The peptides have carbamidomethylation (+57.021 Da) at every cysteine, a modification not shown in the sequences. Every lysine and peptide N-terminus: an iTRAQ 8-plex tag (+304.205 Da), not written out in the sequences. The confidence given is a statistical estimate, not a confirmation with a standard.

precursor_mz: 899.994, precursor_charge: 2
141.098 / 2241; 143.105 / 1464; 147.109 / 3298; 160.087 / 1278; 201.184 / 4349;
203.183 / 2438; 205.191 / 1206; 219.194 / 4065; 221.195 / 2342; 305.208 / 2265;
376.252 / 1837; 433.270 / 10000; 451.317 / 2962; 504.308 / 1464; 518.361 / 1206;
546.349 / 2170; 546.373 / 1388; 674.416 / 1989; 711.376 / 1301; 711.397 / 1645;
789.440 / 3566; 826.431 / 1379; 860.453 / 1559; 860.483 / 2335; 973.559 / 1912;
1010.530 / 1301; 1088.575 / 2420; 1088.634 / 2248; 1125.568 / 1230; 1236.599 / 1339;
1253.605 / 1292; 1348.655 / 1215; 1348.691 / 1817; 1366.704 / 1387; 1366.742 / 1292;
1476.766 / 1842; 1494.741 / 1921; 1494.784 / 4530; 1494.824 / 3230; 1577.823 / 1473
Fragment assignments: {"305.21": "tag ion", "433.27": "b1+", "451.32": "y1+", "518.36": "a2+", "546.35": "b2+", "674.42": "b3+", "711.40": "y3+", "789.44": "b4+", "826.43": "y4+", "860.48": "b5+", "973.56": "b6+", "1010.53": "y6+", "1088.58": "b7+", "1125.57": "y7+", "1236.60": "y8-NH3+", "1348.66": "b9+", "1348.69": "y9-H2O+", "1366.70": "y9+"}
Plausible peptides:
1. QIQDAIDMEK [99%]
Molecular formula: C63[13C]14H131N19[15N]2O25S
Calculated mass: 1797.9756 Da
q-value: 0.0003
Protein: ATP synthase peripheral stalk subunit b, mitochondrial (Atp5pb, Q9CQQ7)
Observed mass: 1797.973 Da
Residues the ladder does not order: M8-E9

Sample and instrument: Biological source: Mus musculus. For digestion, trypsin was used. Acquired on TripleTOF 5600.